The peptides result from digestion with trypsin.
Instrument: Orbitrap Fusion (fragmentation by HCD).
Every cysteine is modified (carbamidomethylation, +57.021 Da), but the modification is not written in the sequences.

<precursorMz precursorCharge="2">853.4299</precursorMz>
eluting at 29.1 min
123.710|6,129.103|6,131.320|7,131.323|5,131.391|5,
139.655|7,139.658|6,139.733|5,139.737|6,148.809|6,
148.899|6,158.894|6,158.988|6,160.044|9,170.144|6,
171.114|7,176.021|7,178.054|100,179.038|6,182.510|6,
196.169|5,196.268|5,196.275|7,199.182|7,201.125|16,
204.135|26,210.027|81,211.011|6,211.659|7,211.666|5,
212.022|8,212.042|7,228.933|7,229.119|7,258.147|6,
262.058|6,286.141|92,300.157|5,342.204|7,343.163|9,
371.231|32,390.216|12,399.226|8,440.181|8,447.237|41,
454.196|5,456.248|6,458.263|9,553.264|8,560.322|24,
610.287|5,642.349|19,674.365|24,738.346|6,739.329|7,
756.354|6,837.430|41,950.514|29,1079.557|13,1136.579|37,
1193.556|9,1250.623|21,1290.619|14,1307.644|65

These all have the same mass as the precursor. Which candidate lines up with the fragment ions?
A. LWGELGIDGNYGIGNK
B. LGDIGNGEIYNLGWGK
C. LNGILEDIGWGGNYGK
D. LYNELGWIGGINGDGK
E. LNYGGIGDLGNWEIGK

B: LGDIGNGEIYNLGWGK.

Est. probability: 99%
Peak assignments:
ion	m/z
y2	204.135
y3	390.216
y4	447.237
y5	560.322
y6	674.365
y7	837.430
y8	950.514
y9	1079.557
y10	1136.579
y11	1250.623
y12	1307.644
b2	171.114
b3	286.141
b4	399.226
b5	456.248
b8	756.354
y1-H2O	129.103
y12-NH3	1290.619
b6-NH3	553.264
b7-NH3	610.287
b8-H2O	738.346
b8-NH3	739.329
a3	258.147
a4	371.231
int(DI-CO)	201.125
int(DI)	229.119
int(GEI)	300.157
int(GDIG)	343.163